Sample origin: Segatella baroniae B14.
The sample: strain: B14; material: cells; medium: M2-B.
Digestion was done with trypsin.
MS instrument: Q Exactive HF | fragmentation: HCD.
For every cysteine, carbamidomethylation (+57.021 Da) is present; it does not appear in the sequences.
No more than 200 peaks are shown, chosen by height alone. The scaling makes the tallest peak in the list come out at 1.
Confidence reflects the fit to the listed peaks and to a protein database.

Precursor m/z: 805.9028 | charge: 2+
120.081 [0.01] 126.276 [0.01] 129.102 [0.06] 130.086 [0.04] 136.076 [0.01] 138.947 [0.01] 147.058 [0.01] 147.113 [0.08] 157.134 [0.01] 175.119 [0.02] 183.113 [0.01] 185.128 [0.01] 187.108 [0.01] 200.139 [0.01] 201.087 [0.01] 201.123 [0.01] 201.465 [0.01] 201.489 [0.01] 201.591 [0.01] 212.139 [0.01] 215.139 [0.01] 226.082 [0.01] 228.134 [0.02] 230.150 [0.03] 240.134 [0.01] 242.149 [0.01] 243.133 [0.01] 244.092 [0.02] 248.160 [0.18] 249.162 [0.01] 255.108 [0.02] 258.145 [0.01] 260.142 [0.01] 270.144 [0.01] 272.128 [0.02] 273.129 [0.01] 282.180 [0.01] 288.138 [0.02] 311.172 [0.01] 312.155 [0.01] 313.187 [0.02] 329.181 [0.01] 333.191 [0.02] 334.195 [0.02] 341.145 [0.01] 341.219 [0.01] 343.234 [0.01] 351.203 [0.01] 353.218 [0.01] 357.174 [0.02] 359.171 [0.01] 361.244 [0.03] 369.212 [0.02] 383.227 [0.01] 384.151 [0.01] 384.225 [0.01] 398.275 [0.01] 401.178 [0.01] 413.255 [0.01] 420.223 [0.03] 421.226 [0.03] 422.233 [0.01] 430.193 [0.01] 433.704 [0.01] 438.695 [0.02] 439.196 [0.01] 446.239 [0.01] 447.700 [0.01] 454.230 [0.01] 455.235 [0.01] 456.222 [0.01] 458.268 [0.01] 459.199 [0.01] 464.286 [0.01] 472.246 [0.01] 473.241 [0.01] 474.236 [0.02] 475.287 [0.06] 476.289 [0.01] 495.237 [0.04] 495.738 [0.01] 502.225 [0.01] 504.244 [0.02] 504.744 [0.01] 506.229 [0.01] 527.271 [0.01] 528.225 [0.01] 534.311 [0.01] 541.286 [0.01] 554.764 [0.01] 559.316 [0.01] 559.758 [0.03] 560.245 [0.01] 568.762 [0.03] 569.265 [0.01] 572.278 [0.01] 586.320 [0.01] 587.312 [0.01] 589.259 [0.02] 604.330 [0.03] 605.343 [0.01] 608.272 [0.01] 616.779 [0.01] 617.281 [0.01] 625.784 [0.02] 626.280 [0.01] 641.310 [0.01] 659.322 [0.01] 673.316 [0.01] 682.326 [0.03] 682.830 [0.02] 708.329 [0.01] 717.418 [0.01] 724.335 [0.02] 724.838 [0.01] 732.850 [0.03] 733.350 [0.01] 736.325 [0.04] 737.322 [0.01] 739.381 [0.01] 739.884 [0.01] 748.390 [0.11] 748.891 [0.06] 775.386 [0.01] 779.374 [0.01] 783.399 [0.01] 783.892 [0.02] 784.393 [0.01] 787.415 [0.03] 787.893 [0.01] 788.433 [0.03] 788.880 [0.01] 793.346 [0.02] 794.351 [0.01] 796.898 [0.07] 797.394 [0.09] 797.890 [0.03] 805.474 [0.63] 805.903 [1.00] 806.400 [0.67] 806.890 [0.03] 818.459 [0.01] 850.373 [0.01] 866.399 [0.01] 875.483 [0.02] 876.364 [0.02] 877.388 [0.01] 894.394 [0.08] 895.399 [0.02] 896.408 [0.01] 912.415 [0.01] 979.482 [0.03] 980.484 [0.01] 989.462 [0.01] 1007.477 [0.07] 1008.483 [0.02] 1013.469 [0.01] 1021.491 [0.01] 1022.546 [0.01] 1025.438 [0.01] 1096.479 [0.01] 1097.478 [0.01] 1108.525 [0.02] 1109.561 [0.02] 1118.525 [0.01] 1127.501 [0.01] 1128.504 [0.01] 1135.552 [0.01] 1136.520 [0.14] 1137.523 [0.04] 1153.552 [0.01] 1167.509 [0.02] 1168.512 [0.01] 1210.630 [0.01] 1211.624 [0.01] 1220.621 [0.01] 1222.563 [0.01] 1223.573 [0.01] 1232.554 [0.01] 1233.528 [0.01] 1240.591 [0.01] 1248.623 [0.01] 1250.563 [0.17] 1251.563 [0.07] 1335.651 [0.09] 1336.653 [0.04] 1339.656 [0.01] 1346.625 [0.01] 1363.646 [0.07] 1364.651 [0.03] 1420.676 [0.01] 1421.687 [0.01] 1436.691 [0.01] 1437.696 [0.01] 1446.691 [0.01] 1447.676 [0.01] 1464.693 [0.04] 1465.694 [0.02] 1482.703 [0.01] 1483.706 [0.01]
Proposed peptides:
1. DRETSFGTLENITK, 0.99
PTMs: none | Formula: C68H111N19O26 | Theoretical neutral mass: 1609.7948 Da | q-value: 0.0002 | From protein: TonB-dependent receptor domain protein (PBR_1931, D8DWA3) | Precursor neutral mass: 1609.791 Da
Fragment ions: 120.081 Imm-F | 129.102 y(1)-H2O | 130.086 y(1)-NH3 | 147.113 y(1) | 200.139 internal NI-CO | 215.139 internal TL | 226.082 internal EN-H2O | 228.134 internal NI | 230.150 y(2)-H2O | 243.133 internal LE | 244.092 internal EN | 248.160 y(2) | 249.162 y(2) 13C | 255.108 b(2)-NH3 | 311.172 internal NIT-H2O | 329.181 internal NIT | 343.234 y(3)-H2O | 357.174 internal LEN | 361.244 y(3) | 384.151 b(3)-NH3 | 401.178 b(3) | 438.695 b(8)-H2O++ | 439.196 b(8)-H2O++ 13C | 447.700 b(8)++ | 475.287 y(4) | 476.289 y(4) 13C | 495.237 b(9)-H2O++ | 495.738 b(9)-H2O++ 13C | 502.225 b(4) | 504.244 b(9)++ | 504.744 b(9)++ 13C | 559.758 b(10)-H2O++ | 560.245 b(10)-NH3++ | 568.762 b(10)++ | 569.265 b(10)++ 13C | 586.320 y(5)-H2O | 589.259 b(5) | 604.330 y(5) | 616.779 b(11)-H2O++ | 617.281 b(11)-H2O++ 13C | 625.784 b(11)++ | 626.280 b(11)++ 13C | 673.316 b(12)-H2O++ | 682.326 b(12)++ | 682.830 b(12)++ 13C | 708.329 a(6) | 717.418 y(6) | 724.335 b(13)-NH3++ | 724.838 b(13)-NH3++ 13C | 732.850 b(13)++ | 733.350 b(13)++ 13C | 736.325 b(6) | 737.322 b(6) 13C | 739.381 y(13)-H2O++ | 739.884 y(13)-H2O++ 13C | 748.390 y(13)++ | 748.891 y(13)++ 13C | 793.346 b(7) | 794.351 b(7) 13C | 796.898 parent-H2O++ | 797.394 parent-NH3++ | 797.890 parent-NH3++ 13C | 805.903 parent++ | 806.400 parent++ 13C | 818.459 y(7) | 866.399 a(8) | 875.483 y(8) | 894.394 b(8) | 895.399 b(8) 13C | 896.408 b(8) 13C2 | 979.482 a(9) | 980.484 a(9) 13C | 989.462 b(9)-H2O | 1007.477 b(9) | 1008.483 b(9) 13C | 1022.546 y(9) | 1108.525 a(10) | 1136.520 b(10) | 1137.523 b(10) 13C | 1210.630 y(11) | 1211.624 y(11) 13C | 1222.563 a(11) | 1223.573 a(11) 13C | 1232.554 b(11)-H2O | 1233.528 b(11)-NH3 | 1250.563 b(11) | 1251.563 b(11) 13C | 1335.651 a(12) | 1336.653 a(12) 13C | 1346.625 b(12)-NH3 | 1363.646 b(12) | 1364.651 b(12) 13C | 1436.691 a(13) | 1437.696 a(13) 13C | 1446.691 b(13)-H2O | 1447.676 b(13)-NH3 | 1464.693 b(13) | 1465.694 b(13) 13C